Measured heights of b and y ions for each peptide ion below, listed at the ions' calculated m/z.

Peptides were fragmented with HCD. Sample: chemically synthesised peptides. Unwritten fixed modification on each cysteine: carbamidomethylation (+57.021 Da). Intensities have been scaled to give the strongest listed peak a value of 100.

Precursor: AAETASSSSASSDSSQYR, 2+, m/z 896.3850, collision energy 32
143.081 27 b2
175.119 10 y1
272.124 19 b3
338.182 10 y2
373.172 19 b4
444.209 15 b5
466.241 5 y3
531.241 7 b6
553.273 9 y4
618.273 3 b7
640.305 42 y5
674.784 1 y13^2
705.305 1 b8
755.332 15 y6
760.827 1 y15^2
792.337 1 b9
825.348 1 y16^2
842.364 29 y7
863.374 1 b10
929.396 69 y8
1000.433 46 y9
1087.465 61 y10
1174.497 70 y11
1261.529 67 y12
1348.561 100 y13
1419.598 34 y14
1520.646 13 y15
1649.688 2 y16

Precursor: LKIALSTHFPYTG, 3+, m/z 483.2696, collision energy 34
177.087 100 y2
242.186 65 b2
355.270 30 b3
426.307 20 b4
432.769 52 b8^2
506.303 45 b9^2
539.392 8 b5
554.829 17 b10^2
626.424 3 b6
636.361 6 b11^2
727.471 6 b7
864.530 19 b8
1011.599 23 b9

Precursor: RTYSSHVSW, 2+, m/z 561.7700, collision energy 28
205.097 15 y1
292.129 38 y2
366.675 100 b6^2
391.198 3 y3
416.209 54 b7^2
459.725 80 b8^2
508.251 2 b4
528.257 1 y4
595.283 15 b5
615.289 1 y5
702.321 1 y6
732.342 46 b6
831.411 33 b7
918.443 5 b8

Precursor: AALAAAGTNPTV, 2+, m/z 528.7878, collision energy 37
118.086 13 y1
143.081 38 b2
219.134 23 y2
256.166 100 b3
316.187 82 y3
327.203 43 b4
398.240 24 b5
430.230 8 y4
469.277 9 b6
526.298 3 b7
627.346 2 b8
659.336 3 y7
730.373 1 y8
741.389 2 b9

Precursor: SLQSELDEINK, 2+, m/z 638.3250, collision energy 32
147.113 13 y1
201.123 57 b2
261.156 56 y2
329.182 19 b3
366.200 2 y6^2
374.240 26 y3
416.214 5 b4
430.722 1 y7^2
474.238 1 y8^2
503.282 31 y4
538.267 3 y9^2
545.257 2 b5
594.809 1 y10^2
618.309 48 y5
658.341 1 b6
731.393 44 y6
773.368 1 b7
860.436 26 y7
902.410 1 b8
947.468 100 y8
1015.494 1 b9
1075.527 27 y9

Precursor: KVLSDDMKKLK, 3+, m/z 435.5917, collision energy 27
147.113 12 y1
228.171 5 b2
258.697 2 y4^2
260.197 7 y2
324.217 75 y5^2
341.255 3 b3
381.731 17 y6^2
388.292 12 y3
428.287 1 b4
439.244 5 y7^2
482.760 25 y8^2
516.387 16 y4
523.289 5 b9^2
539.302 100 y9^2
543.314 8 b5
579.831 24 b10^2
588.836 86 y10^2
647.427 5 y5
658.341 34 b6
762.454 4 y6
789.381 3 b7
877.481 7 y7
917.476 4 b8
964.513 26 y8
1077.597 3 y9

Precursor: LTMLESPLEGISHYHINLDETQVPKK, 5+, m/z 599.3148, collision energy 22
147.113 7 y1
215.139 100 b2
346.180 20 b3
372.261 17 y3
459.264 17 b4
570.284 11 b15^3
574.637 6 y14^3
586.320 23 y10^2
588.306 27 b5
603.648 21 y15^3
660.350 93 y17^3
675.338 20 b6
703.364 97 y18^3
711.391 13 y12^2
741.059 17 y19^3
772.391 12 b7
773.409 53 y20^3
802.420 58 y21^3
845.434 80 y22^3
883.129 57 y23^3

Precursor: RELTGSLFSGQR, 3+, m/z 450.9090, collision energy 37
175.119 22 y1
224.119 1 y4^2
250.645 1 b4^2
286.151 13 b2
297.653 1 y5^2
303.178 4 y2
322.672 1 b6^2
360.199 32 y3
399.235 10 b3
447.231 100 y4
496.264 1 b9^2
500.283 8 b4
533.288 1 y10^2
557.304 22 b5
594.299 71 y5
644.336 53 b6
707.383 5 y6
757.420 20 b7
794.416 1 y7
851.437 1 y8
904.489 1 b8

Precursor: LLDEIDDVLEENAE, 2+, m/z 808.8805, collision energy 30
148.060 100 y1
219.098 87 y2
227.175 43 b2
333.140 33 y3
342.202 51 b3
462.183 18 y4
471.245 96 b4
584.329 37 b5
591.226 12 y5
699.356 14 b6
704.310 17 y6
814.383 59 b7
913.451 83 b8
1026.535 30 b9
1155.578 18 b10

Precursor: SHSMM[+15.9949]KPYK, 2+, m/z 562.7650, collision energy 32
147.113 24 y1
225.098 100 b2
310.176 8 y2
312.130 18 b3
407.229 21 y3
519.249 27 y8^2
682.359 8 y5
813.400 17 y6
900.432 63 y7

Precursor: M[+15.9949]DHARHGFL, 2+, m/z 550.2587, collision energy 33
132.102 6 y1
263.070 6 b2
279.170 8 y2
382.666 12 b6^2
400.129 8 b3
411.177 25 b7^2
419.228 100 y7^2
473.251 13 y4
476.741 22 y8^2
484.711 20 b8^2
627.267 12 b5
629.352 28 y5
700.389 58 y6
764.326 6 b6
837.448 24 y7
952.475 11 y8

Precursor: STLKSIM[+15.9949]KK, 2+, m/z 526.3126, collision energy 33
147.113 87 y1
189.087 54 b2
275.208 30 y2
375.731 21 y6^2
422.243 17 y3
430.266 13 b4
432.273 33 y7^2
482.797 22 y8^2
517.298 53 b5
535.327 16 y4
622.359 100 y5
630.382 12 b6
750.454 74 y6
777.417 19 b7
863.538 33 y7

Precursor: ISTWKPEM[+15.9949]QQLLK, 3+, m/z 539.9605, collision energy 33
147.113 12 y1
201.123 14 b2
260.197 11 y2
373.281 4 y3
495.242 1 b8^2
501.340 3 y4
501.768 8 y8^2
565.816 26 y9^2
623.300 1 b10^2
629.398 3 y5
658.855 10 y10^2
709.379 15 y11^2
752.895 39 y12^2
776.433 4 y6
905.476 3 y7
1002.529 100 y8
1130.624 9 y9